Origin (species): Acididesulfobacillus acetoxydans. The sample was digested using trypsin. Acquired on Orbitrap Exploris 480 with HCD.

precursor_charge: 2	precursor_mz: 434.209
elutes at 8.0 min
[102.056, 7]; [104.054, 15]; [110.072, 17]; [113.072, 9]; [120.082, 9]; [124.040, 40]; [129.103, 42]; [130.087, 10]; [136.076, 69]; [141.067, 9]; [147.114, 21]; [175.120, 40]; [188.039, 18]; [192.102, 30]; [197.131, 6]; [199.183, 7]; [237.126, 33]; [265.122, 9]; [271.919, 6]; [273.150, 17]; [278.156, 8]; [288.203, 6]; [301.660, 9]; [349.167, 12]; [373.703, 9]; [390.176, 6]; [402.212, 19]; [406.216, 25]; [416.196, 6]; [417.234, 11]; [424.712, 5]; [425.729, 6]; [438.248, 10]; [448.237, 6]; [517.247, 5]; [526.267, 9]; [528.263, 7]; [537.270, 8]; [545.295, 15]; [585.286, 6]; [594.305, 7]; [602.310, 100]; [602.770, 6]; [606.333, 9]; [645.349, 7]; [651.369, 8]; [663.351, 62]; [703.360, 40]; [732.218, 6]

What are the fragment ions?
147.114 is y1+; 278.156 is y2+; 406.216 is y4+; 606.333 is y6+; 663.351 is y7+; 129.103 is y1-H2O+; 130.087 is y1-NH3+; 645.349 is y7-H2O+; 141.067 is b2-CH4SO+; 526.267 is b7-CH4SO+; 402.212 is p-CH4SO++; 104.054 is imm M

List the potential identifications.
GM[Oxidation]GSIGAMK, 0.99

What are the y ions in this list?
y1, y2, y4, y6 and y7.

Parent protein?
Inosine-5'-monophosphate dehydrogenase (guaB, A0A8S0VY11), residues 386 to 394.

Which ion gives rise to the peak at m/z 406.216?
The peak at m/z 406.216 belongs to y4+, i.e. the last 4 residues (GAMK), charge 1+.

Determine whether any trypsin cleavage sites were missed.
No site was missed.